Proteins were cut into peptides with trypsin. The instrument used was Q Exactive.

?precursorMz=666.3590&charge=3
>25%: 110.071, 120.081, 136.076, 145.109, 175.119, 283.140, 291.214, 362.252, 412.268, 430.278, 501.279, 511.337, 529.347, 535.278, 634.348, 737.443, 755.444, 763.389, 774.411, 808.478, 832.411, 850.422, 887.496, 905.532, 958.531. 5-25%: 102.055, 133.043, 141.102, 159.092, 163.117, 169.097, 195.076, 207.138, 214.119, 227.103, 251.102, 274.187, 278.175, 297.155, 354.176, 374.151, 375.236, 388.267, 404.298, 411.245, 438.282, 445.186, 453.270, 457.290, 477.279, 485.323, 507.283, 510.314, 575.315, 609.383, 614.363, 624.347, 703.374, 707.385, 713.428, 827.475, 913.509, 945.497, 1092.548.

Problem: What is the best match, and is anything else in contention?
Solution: [iTRAQ4plex]-WGFVESLEPAQVVHVR
Match confidence: very high, 99%

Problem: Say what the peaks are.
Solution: 102.055 imm(E); 110.071 imm(H); 120.081 imm(F); 145.109 tag ion; 159.092 imm(W); 175.119 y1; 274.187 y2; 297.155 internal PAQ; 411.245 y3; 453.270 y8(2+); 507.283 a3; 510.314 y4; 535.278 b3; 609.383 y5; 634.348 b4; 737.443 y6; 763.389 b5; 808.478 y7; 832.411 b6-H2O; 850.422 b6; 905.532 y8; 945.497 b7-H2O; 1092.548 b8

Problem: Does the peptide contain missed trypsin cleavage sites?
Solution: There are none.

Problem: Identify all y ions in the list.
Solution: y1, y2, y3, y4, y5, y6, y7 and y8.